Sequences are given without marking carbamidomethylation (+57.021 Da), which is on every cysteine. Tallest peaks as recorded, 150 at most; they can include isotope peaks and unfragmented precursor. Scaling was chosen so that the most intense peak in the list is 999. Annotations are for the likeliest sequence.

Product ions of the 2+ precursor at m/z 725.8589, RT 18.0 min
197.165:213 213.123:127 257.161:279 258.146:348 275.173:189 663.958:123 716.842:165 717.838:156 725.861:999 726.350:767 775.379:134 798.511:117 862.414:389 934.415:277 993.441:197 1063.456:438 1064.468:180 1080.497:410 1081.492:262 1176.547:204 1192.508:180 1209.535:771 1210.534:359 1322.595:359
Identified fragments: 275.173 -> y2+ +QK | 775.379 -> y6+ | 862.414 -> y7+ +S | 993.441 -> y8+ +M | 1080.497 -> y9+ +S | 1209.535 -> y10+ +E | 1322.595 -> y11+ +I | 934.415 -> b8+ | 1063.456 -> b9+ +E | 1176.547 -> b10+ +I | 257.161 -> y2-H2O+ | 258.146 -> y2-NH3+ | 1192.508 -> y10-NH3+ | 716.842 -> parent-H2O++ | 725.861 -> parent++ | 1064.468 -> b9+ isotope | 1081.492 -> y9+ isotope | 1210.534 -> y10+ isotope
Proposed sequence: KIESMSEEEIQK
How sure: 0.99
Calculated mass: 1449.7021 Da; Mass error: +0.8 ppm; Explained intensity: 80%; Bonds covered: 9 of 11; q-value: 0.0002; Neutral mass: 1449.703 Da

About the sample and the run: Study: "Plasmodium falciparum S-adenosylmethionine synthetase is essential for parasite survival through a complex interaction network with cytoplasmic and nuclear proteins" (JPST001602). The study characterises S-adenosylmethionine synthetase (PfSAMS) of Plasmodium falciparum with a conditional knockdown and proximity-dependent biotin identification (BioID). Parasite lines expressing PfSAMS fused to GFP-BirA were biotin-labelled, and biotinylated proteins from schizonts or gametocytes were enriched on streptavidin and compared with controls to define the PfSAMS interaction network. The sample: organism: Plasmodium falciparum; strain: NF54; extract: streptavidin pull-down of biotinylated proteins; method: nanoLC-MS/MS Orbitrap Exploris 480 DDA positive mode. The proteins underwent trypsin digestion. Tandem mass spectra were obtained by HCD.